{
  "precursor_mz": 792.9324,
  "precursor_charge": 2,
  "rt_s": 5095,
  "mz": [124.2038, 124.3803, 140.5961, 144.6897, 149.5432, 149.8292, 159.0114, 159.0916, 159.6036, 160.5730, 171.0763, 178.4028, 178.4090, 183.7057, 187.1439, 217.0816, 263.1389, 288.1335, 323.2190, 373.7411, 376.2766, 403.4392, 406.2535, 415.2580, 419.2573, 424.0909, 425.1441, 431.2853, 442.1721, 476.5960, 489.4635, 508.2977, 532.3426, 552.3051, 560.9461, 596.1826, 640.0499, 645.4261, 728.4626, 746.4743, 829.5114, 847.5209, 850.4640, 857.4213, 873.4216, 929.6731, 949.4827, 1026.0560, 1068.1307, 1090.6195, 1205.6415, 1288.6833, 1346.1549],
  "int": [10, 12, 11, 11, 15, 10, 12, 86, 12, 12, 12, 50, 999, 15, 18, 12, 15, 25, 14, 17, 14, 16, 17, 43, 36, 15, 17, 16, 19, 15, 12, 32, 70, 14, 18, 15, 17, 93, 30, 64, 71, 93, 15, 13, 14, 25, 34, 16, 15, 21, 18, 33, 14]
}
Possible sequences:
  [TMTpro]-NILTTWGDTIF: 0.99
Modifications: a TMTpro tag on the N-terminus
Share of listed intensity explained: 26%
Order taken from the database: W6-G7, T9-F11
Identified fragments: imm(W) 159.0916; b1 419.2573; b2 532.3426; b3 645.4261; b4-H2O 728.4626; b4 746.4743; b5-H2O 829.5114; b5 847.5209; b7 1090.6195; b8 1205.6415; b9-H2O 1288.6833

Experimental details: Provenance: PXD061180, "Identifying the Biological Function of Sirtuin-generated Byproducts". organism=Homo sapiens. Experimental condition: strain: HCT116; material: cell lysate; extract: soluble fraction after 48-58 °C heat gradient; multiplexed treatments: water control, O-acetyl-ADP-ribose, ADP-ribose, nicotinamide, NAD, AMP (1 mM each). The sample was digested using trypsin. The fragmentation method was HCD, and the measurements were made on Orbitrap Fusion Lumos.